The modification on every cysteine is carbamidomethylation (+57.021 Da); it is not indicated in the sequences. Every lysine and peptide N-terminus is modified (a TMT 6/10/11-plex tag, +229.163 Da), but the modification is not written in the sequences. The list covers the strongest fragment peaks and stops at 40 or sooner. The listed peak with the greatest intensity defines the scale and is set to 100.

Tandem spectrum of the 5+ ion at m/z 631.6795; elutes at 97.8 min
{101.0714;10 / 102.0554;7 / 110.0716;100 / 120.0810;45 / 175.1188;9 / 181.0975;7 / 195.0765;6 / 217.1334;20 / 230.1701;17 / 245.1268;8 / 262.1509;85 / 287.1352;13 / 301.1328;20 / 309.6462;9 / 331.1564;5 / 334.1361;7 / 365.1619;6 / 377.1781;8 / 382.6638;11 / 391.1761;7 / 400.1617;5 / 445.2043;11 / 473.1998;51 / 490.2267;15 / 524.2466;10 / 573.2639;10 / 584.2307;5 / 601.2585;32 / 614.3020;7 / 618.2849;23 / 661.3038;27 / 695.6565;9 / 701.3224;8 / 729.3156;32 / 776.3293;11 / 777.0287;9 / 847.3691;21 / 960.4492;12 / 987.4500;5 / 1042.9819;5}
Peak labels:
m/z 175.1188: y1 +R
m/z 262.1509: y2 +S
m/z 377.1781: y3 +D
m/z 524.2466: y4 +F
m/z 661.3038: y5 +H
m/z 331.1564: y5++
m/z 776.3293: y6 +D
m/z 847.3691: y7 +A
m/z 960.4492: y8 +L
m/z 473.1998: b1 +Y[+79.9663]
m/z 601.2585: b2 +Q
m/z 729.3156: b3 +Q
m/z 245.1268: y2-NH3
m/z 584.2307: b2-NH3
m/z 445.2043: a1
m/z 573.2639: a2
m/z 701.3224: a3
m/z 400.1617: int DHF
m/z 101.0714: imm(Q)
m/z 102.0554: imm(E)
m/z 110.0716: imm(H)
m/z 120.0810: imm(F)
m/z 230.1701: intact tag
Candidates, best first:
- Y[+79.9663]QQPFEDFRIS[+79.9663]QEHLADHFDSR (confidence 0.99)
PTMs: phosphorylation on Y1 and phosphorylation on S11 | Chemical formula: C131[13C]4H195N36[15N]O47P2 | Monoisotopic mass: 3153.3586 Da | Precursor error: +0.8 ppm | Share of listed intensity explained: 75% | Protein: 1-phosphatidylinositol 4,5-bisphosphate phosphodiesterase gamma-1 (PLCG1, P19174) | Position in protein: 1253-1274 | Species: Homo sapiens | Stretches of unproven order: P4-H14

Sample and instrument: Sampled organism(s): Homo sapiens. The study examines tyrosine kinase signaling networks downstream of HER2 inhibition in HER2-positive breast cancer cells, using a HER2-targeting DARPin, to look for a common adaptive response program. Phosphotyrosine peptides were enriched and quantified label-free by LC-MS. Experimental condition: material: epithelial cells; health: HER2-positive breast cancer; extract: phosphotyrosine immunoprecipitation and IMAC phosphopeptide enrichment. Enzyme: trypsin. Fragmentation: HCD; instrument: Q Exactive.